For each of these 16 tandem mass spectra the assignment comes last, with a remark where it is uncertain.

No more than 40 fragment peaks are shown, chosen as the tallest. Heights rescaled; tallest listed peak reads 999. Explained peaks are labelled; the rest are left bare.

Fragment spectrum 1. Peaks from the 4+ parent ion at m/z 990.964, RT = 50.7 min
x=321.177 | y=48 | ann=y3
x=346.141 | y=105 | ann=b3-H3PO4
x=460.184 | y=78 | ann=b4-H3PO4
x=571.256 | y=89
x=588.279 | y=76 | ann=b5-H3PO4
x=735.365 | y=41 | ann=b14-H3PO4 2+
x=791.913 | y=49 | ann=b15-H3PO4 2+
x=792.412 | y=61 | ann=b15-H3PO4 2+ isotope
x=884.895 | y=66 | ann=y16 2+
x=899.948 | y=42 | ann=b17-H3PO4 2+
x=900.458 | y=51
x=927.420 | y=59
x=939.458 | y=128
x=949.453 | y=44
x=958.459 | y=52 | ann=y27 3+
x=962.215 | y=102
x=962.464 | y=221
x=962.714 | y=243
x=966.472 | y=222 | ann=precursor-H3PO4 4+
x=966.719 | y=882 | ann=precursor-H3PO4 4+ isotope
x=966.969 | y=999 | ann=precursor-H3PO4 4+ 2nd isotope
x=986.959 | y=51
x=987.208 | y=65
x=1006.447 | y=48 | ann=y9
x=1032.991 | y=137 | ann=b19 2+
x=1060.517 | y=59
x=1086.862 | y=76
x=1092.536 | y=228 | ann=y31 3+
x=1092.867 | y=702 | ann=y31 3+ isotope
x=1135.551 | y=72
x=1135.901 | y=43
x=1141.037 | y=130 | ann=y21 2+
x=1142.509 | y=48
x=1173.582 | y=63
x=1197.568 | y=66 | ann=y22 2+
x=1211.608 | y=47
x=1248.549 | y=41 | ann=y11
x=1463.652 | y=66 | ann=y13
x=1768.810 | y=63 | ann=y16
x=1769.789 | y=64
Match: S[+79.9663]FENKPPAHIAASHLSEPAKPAHSQNQSNFSSYSSK 0.85; alternatively another sequence or form 0.15
Matched intensity: 73%
Cleavages seen: 10 of 35
Observed mass: 3959.827 Da

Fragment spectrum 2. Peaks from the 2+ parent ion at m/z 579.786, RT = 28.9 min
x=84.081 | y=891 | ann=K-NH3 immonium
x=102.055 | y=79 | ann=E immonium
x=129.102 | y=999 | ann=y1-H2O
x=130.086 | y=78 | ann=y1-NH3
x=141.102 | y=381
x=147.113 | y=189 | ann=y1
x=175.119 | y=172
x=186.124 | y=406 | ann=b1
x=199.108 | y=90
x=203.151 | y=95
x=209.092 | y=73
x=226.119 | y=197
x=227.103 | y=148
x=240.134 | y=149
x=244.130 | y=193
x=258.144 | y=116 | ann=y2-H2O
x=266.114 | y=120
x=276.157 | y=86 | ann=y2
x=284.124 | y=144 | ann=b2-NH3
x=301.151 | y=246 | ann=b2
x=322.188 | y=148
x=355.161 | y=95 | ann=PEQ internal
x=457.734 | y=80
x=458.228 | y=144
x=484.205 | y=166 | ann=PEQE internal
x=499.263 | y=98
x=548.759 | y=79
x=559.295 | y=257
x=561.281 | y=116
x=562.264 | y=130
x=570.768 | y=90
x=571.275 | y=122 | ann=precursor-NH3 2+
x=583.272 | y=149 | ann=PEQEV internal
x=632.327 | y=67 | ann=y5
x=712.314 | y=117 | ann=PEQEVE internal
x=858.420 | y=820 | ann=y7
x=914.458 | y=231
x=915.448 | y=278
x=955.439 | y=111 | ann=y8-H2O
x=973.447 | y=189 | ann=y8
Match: [+57.0215]-KDPEQEVEK 0.45; alternatively K[+57.0215]DPEQEVEK 0.30; alternatively another sequence or form 0.25
Localization is not certain.
Observed mass: 1157.557 Da

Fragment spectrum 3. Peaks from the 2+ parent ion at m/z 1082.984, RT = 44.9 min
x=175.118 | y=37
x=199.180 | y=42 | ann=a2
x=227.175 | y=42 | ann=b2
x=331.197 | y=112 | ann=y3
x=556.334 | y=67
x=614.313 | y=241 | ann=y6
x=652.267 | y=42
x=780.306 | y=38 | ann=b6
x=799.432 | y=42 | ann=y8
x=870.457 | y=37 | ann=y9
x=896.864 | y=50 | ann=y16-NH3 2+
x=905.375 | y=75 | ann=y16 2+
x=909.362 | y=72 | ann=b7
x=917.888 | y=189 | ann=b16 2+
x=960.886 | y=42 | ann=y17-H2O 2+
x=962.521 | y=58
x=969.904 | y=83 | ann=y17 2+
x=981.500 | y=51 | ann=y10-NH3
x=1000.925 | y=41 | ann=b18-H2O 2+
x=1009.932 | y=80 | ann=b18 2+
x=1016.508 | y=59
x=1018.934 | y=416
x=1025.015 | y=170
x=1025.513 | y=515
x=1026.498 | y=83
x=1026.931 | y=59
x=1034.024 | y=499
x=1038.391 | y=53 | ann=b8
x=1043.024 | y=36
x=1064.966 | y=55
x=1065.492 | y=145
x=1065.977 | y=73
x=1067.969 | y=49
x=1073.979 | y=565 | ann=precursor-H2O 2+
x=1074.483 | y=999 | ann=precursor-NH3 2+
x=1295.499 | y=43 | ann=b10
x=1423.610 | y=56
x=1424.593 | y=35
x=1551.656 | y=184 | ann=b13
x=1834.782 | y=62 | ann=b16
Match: ILEQEEEEEQAGKPGEPSK plus a calcium ion in place of two protons (+37.947 Da), site not determined 0.90
Observed mass: 2163.953 Da

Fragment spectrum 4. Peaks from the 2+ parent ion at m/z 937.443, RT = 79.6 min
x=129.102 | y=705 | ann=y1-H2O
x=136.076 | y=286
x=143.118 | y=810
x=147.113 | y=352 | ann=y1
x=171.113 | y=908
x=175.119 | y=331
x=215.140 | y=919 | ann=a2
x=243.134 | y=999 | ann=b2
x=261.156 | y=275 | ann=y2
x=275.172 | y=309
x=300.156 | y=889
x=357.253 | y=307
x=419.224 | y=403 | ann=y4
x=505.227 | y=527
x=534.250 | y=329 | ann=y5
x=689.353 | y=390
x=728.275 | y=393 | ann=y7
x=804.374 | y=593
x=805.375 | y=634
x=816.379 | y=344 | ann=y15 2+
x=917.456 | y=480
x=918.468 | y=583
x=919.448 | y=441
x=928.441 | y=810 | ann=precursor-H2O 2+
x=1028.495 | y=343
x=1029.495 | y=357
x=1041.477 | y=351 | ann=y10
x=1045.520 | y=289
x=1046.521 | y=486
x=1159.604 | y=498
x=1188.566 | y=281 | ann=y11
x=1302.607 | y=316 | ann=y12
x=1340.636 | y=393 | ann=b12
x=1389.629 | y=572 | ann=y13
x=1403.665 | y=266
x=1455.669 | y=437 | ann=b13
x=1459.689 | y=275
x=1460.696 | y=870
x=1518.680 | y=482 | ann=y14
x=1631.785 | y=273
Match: ELLESNFTLVGDDGTNK and a sodium ion in place of a proton (+21.982 Da), position not fixed by the fragments 0.90
Observed mass: 1872.871 Da

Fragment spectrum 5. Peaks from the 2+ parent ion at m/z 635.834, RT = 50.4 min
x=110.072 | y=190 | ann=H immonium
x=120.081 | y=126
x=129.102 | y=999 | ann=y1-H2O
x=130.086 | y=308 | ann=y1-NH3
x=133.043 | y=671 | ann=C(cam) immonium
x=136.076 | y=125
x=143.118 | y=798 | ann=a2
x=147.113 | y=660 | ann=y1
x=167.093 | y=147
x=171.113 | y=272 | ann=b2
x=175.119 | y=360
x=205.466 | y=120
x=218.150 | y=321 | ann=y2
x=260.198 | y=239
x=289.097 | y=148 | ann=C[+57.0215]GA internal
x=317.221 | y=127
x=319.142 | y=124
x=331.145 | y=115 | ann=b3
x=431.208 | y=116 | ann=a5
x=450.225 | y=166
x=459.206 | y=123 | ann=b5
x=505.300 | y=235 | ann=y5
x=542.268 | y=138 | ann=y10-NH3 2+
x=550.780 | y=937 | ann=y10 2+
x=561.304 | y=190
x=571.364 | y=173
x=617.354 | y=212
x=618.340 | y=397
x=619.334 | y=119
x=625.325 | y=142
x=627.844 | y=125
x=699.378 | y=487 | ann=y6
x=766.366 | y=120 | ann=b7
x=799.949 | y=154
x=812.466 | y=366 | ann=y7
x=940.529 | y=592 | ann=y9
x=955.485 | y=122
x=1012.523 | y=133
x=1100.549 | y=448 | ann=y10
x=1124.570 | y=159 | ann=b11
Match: GLC[+57.0215]GAIH[+57.0215]SSIAK 0.90
Matched intensity: 71%
Cleavages seen: 7 of 11
Observed mass: 1269.653 Da

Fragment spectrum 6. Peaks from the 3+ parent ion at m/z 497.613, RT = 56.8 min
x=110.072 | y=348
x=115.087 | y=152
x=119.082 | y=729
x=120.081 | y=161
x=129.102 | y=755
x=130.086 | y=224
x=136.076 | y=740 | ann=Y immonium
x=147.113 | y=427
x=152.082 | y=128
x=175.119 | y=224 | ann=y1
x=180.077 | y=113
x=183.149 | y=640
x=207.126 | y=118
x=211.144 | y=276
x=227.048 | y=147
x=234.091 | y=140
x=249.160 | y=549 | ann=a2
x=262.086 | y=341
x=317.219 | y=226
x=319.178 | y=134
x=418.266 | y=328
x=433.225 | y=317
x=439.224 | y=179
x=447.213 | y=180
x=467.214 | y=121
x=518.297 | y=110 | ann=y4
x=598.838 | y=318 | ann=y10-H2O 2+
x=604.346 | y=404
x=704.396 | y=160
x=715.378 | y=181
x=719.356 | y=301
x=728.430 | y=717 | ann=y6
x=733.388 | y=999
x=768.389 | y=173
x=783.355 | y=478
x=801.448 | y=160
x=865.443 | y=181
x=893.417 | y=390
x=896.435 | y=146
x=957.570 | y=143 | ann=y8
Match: YIQQ[+0.9840]TKPLTLER 0.35; alternatively YIQ[+0.9840]QTKPLTLER 0.25; alternatively another sequence or form 0.40
Localization is not certain.
Observed mass: 1489.817 Da

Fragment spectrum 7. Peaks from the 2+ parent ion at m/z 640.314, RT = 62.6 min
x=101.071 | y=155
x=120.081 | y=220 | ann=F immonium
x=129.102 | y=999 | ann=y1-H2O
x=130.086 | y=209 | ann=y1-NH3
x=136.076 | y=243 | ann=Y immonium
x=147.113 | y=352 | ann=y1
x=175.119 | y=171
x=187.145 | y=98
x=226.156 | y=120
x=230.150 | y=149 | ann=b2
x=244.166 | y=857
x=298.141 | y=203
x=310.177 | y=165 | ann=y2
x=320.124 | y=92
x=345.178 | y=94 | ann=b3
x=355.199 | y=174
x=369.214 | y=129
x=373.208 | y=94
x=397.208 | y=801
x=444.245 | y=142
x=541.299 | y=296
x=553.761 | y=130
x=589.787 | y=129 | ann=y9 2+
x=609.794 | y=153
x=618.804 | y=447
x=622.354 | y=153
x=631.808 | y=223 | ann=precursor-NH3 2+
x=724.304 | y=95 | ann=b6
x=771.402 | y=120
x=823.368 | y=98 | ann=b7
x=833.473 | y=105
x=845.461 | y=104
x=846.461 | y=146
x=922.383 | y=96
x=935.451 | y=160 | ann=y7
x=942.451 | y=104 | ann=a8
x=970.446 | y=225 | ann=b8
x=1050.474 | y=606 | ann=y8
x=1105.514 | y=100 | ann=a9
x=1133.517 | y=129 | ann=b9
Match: TKDIEDVFYK with a sodium ion in place of a proton (+21.982 Da) (unlocalised) 0.90
Observed mass: 1278.613 Da

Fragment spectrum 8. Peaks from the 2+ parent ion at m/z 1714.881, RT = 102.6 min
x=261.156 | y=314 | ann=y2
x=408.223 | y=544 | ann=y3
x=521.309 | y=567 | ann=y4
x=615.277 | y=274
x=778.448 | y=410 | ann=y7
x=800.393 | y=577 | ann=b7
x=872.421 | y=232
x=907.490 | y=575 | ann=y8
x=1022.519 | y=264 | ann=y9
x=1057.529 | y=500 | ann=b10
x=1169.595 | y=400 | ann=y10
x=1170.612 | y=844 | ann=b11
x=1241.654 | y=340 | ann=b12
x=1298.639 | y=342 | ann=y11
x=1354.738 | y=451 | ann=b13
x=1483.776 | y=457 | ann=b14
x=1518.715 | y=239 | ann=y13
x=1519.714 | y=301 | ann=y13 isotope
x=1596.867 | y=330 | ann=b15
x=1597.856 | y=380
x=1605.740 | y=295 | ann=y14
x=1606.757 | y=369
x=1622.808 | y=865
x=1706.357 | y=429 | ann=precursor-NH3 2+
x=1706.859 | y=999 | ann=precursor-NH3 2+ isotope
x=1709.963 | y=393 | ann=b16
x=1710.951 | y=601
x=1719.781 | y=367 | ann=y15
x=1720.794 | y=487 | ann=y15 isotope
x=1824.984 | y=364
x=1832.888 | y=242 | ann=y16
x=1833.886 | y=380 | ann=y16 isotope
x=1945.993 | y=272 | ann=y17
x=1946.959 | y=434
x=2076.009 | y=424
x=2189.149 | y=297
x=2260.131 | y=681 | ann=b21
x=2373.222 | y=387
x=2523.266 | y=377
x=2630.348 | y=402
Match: KPPTFGD[+57.0215]ASVIALELLNSGYEFDEGSIIFNK 0.30; alternatively K[+57.0215]PPTFGDASVIALELLNSGYEFDEGSIIFNK 0.20; alternatively another sequence or form 0.50
Localization is not certain.
Observed mass: 3427.747 Da

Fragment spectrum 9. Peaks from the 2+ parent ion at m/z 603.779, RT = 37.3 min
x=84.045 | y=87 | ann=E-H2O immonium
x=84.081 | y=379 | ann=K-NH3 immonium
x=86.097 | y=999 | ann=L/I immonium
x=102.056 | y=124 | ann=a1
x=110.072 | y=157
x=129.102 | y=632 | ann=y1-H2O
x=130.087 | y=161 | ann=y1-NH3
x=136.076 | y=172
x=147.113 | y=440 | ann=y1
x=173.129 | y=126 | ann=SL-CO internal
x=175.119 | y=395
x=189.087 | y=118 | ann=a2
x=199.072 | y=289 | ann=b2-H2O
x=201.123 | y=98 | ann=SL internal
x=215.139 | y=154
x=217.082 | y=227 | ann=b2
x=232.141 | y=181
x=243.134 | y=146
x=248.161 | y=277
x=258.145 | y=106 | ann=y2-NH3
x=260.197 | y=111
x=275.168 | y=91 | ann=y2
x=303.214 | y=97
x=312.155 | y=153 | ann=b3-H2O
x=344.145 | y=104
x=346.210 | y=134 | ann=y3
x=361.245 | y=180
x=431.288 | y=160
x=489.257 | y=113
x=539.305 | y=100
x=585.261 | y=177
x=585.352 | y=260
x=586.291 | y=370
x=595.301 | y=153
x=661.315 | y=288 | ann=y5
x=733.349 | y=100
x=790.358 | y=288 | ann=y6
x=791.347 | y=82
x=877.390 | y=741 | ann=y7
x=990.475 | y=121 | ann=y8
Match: ESLSEE[+57.0215]EAQK 0.35; alternatively ESLSEEE[+57.0215]AQK 0.35; alternatively another sequence or form 0.30
Localization is not certain.
Observed mass: 1205.543 Da

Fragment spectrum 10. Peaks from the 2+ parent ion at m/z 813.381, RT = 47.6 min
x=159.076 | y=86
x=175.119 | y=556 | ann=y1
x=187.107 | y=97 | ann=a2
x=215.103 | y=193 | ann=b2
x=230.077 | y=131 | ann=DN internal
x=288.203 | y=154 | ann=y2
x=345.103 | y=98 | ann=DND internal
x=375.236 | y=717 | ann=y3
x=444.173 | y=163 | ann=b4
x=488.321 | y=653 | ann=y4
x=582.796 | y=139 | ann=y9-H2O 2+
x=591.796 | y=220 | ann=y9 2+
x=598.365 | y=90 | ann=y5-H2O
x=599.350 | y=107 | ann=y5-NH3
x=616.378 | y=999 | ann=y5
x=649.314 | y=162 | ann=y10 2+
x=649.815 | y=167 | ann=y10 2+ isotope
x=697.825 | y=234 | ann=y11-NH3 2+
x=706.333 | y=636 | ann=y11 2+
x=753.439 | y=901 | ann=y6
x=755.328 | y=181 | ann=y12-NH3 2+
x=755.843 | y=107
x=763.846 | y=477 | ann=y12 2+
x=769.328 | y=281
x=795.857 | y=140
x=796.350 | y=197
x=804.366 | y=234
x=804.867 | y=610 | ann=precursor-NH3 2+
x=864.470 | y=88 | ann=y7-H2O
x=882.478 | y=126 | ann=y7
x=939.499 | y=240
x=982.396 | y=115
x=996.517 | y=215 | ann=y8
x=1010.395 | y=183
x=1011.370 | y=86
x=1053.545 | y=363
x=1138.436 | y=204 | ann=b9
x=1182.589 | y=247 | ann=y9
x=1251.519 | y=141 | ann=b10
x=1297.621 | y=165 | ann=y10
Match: VDNDE[+57.0215]NEHQLSLR 0.45; alternatively VDNDENE[+57.0215]HQLSLR 0.25; alternatively another sequence or form 0.30
Localization is not certain.
Observed mass: 1624.747 Da

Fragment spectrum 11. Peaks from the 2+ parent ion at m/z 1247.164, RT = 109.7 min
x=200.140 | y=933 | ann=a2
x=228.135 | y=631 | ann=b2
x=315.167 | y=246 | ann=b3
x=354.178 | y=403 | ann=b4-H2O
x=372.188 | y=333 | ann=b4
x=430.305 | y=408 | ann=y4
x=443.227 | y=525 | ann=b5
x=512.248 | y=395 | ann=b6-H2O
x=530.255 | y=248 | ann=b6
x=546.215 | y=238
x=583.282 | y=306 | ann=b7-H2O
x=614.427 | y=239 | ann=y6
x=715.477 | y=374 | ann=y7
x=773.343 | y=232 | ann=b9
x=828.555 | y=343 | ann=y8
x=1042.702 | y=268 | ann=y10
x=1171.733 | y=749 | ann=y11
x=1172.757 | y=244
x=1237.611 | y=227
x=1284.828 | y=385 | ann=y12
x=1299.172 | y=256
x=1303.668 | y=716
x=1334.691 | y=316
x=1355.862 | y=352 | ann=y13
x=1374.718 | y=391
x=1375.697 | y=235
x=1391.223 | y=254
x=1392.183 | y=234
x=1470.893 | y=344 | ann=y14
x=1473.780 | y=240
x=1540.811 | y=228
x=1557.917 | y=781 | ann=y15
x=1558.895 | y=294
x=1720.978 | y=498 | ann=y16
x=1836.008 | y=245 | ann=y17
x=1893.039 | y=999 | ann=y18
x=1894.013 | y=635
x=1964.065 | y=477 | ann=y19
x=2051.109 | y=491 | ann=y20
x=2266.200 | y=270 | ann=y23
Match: [+57.0215]-AVSGASAGDYSDAIETLLTAIAVIK 0.70; alternatively another sequence or form 0.30
Observed mass: 2492.313 Da

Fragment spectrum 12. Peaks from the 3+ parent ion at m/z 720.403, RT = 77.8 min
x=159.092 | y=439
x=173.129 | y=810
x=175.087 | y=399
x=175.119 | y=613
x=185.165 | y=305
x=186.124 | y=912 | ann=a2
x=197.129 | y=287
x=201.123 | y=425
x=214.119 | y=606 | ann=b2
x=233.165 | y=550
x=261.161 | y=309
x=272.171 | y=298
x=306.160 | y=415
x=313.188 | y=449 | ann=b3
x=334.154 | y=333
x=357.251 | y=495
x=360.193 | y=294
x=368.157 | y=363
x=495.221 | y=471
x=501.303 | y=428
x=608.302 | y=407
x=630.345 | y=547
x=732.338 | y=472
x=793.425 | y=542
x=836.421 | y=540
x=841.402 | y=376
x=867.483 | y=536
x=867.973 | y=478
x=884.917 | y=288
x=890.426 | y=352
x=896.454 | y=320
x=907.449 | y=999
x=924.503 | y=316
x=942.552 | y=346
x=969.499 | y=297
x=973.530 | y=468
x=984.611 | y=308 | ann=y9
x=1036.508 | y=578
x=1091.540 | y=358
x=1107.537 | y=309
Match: NVVLPTETEVAPAKDVTLLK, carrying a sodium ion in place of a proton (+21.982 Da) at an undetermined site 0.40; alternatively another sequence or form 0.60
Observed mass: 2158.187 Da

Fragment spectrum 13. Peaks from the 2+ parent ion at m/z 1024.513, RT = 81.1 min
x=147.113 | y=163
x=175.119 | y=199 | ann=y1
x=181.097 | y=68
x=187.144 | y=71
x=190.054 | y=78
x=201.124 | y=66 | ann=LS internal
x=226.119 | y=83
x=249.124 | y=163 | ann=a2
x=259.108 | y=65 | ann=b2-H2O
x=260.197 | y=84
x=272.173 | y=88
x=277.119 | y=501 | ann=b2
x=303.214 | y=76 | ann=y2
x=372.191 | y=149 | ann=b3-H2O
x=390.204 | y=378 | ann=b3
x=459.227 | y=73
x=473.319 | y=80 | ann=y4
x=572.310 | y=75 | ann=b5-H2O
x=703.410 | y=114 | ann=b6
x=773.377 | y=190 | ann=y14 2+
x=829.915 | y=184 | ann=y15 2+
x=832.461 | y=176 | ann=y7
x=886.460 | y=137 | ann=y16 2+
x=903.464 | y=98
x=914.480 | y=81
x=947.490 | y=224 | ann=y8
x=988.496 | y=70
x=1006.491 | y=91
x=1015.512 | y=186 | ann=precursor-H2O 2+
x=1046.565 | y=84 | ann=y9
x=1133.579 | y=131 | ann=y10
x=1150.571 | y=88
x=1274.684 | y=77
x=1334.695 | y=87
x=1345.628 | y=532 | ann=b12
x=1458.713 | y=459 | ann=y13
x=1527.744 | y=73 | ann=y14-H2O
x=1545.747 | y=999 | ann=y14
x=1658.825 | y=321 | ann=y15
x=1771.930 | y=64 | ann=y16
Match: EFLLSLDD[-18.0106]SVDETEAVKR 0.45; alternatively EFLLSLD[-18.0106]DSVDETEAVKR 0.45
Localization is not certain.
Observed mass: 2047.011 Da

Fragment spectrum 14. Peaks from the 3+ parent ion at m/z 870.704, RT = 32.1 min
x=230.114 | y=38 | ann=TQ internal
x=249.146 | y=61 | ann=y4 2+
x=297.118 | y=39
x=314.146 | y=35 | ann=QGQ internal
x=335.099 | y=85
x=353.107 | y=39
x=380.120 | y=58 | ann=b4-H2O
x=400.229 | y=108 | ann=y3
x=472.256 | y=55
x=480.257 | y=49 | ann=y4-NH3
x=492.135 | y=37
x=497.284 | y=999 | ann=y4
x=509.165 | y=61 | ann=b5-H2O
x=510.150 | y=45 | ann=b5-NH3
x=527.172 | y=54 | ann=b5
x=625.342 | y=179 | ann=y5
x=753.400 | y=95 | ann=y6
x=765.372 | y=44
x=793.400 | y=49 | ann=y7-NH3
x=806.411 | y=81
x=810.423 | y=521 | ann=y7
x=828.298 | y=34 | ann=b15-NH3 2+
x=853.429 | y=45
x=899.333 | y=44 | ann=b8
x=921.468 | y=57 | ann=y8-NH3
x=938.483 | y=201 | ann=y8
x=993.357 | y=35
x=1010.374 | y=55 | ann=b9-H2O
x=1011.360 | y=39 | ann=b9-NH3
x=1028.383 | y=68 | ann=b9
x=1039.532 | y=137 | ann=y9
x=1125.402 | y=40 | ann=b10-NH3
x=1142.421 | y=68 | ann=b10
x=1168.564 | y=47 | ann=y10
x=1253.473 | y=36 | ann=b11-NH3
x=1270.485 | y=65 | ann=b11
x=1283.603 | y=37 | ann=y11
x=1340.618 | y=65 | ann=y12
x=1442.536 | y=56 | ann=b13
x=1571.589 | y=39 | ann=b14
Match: ED[-18.0106]GNEEDKENQGDETQGQQPPQR 0.60; alternatively E[-18.0106]DGNEEDKENQGDETQGQQPPQR 0.25; alternatively another sequence or form 0.15
Localization is not certain.
Observed mass: 2609.090 Da

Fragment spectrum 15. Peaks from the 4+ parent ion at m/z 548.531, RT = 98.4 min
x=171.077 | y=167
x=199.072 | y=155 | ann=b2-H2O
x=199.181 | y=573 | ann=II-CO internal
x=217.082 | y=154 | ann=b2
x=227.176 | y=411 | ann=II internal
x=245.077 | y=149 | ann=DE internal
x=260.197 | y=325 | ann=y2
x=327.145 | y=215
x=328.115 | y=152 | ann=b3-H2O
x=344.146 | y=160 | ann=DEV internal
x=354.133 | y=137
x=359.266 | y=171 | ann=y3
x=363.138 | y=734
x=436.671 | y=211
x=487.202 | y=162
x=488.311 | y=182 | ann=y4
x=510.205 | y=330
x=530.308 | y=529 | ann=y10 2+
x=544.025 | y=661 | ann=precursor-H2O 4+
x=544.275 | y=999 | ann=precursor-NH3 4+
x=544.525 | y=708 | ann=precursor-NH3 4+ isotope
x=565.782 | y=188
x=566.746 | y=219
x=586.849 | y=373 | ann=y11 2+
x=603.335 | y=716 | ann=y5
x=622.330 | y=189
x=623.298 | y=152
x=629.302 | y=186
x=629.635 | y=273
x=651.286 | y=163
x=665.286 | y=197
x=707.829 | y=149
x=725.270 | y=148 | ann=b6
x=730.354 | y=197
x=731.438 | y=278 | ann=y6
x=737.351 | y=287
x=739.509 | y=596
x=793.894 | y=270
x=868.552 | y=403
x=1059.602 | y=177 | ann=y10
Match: ESEIIDFFLGASLKDEVLK plus a potassium ion in place of a proton (+37.956 Da), site not determined 0.90
Observed mass: 2190.095 Da

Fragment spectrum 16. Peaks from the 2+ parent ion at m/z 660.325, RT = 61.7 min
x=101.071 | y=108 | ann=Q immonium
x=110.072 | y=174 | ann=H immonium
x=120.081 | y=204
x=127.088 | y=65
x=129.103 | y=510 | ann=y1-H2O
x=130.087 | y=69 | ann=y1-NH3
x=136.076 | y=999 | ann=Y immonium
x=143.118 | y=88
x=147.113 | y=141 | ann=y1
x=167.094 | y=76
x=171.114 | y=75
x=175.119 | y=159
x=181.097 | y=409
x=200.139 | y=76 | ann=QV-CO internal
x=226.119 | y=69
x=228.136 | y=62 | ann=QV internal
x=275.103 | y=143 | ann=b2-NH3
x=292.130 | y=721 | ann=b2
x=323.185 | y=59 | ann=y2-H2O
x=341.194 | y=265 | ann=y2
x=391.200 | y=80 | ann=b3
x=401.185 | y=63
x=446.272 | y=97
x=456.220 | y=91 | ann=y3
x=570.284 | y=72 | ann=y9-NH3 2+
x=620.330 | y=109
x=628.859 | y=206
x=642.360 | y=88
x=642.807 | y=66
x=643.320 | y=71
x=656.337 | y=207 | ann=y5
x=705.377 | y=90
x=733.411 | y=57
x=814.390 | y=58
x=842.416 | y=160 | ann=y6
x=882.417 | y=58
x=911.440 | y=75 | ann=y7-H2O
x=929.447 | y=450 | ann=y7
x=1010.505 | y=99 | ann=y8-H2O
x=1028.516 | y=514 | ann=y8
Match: YQVSWSLDH[+57.0215]K 0.75; alternatively another sequence or form 0.25
Observed mass: 1318.635 Da

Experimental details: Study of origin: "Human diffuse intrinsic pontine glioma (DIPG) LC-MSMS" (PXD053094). Sample origin: Homo sapiens. Experimental condition: material: anti-Flag immunoprecipitate from whole-cell lysate; extract: Flag affinity pull-down, SDS-PAGE gel bands. Protease for the digest: trypsin. Note that the data were acquired on Q Exactive HF with HCD fragmentation.